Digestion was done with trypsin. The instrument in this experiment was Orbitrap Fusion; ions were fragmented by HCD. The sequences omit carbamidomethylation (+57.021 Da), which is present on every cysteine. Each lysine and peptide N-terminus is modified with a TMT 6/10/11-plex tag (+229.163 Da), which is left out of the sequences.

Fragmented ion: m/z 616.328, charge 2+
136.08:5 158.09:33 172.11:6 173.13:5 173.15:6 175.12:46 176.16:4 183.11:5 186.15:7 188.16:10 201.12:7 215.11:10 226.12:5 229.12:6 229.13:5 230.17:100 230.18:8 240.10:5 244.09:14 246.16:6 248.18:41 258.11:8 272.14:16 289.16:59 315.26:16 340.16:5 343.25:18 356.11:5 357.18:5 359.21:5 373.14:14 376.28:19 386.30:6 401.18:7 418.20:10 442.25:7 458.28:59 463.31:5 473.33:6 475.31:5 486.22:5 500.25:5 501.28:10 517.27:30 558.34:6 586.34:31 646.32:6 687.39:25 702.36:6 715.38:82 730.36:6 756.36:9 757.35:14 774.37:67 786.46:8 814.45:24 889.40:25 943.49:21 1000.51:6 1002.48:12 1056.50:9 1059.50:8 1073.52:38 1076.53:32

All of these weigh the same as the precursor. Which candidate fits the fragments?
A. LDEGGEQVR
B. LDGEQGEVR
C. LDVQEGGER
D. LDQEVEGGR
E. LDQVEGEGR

Option D: LDQEVEGGR. How many b and y ions match? 5 for A, 5 for B, 7 for C, 14 for D and 10 for E.

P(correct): 0.99
Fragment ions: 230.17 cleaved tag, 715.38 b4, 774.37 y7, 458.28 b2, 289.16 y3, 175.12 y1, 158.09 y1-NH3, 586.34 b3, 517.27 y5, 889.40 y8, 687.39 a4, 814.45 b5, 943.49 b6, 343.25 b1, 315.26 a1, 272.14 y3-NH3, 244.09 int. DQ, 757.35 y7-NH3, 373.14 int. DQE, 418.20 y4, 215.11 y2-NH3, 756.36 y7-H2O, 786.46 a5, 258.11 int. QE, 401.18 y4-NH3, 201.12 int. EV-CO, 1000.51 b7, 646.32 y6, 229.12 int. EV, 558.34 a3, 500.25 y5-NH3, 240.10 int. QE-H2O, 486.22 int. QEVE, 357.18 int. QEV